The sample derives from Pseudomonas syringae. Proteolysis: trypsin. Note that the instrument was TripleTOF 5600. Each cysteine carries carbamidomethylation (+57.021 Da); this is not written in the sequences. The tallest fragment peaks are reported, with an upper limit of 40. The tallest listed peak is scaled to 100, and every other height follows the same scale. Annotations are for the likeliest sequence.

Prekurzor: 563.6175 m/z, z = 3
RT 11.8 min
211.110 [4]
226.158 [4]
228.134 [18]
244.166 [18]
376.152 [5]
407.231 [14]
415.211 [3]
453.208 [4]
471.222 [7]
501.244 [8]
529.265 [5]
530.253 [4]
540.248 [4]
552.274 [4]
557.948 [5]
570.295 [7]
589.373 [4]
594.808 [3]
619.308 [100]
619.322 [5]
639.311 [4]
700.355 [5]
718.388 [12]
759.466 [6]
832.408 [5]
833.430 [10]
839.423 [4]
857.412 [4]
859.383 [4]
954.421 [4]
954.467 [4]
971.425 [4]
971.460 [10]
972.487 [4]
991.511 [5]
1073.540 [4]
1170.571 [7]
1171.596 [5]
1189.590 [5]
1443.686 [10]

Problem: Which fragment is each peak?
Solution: {"619.308": "y5", "244.166": "y2", "228.134": "b2", "407.231": "y3", "718.388": "y6", "1443.686": "y13-H2O", "971.460": "b9", "501.244": "b4", "1170.571": "y11-H2O", "471.222": "internal PTGTN", "557.948": "p-NH3(3+)", "700.355": "y6-H2O", "832.408": "y7", "376.152": "internal PDY", "954.421": "b9-NH3", "1073.540": "y10-H2O", "211.110": "b2-NH3", "857.412": "b8", "972.487": "y9-H2O", "594.808": "y11(2+)"}

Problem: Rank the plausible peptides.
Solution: VQWSPTGTNVPDYPK 99%

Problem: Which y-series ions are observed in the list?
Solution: y2, y3, y5, y6, y7 and y11.

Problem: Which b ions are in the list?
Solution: b2, b4, b8 and b9.

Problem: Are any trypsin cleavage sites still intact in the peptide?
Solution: Zero missed sites.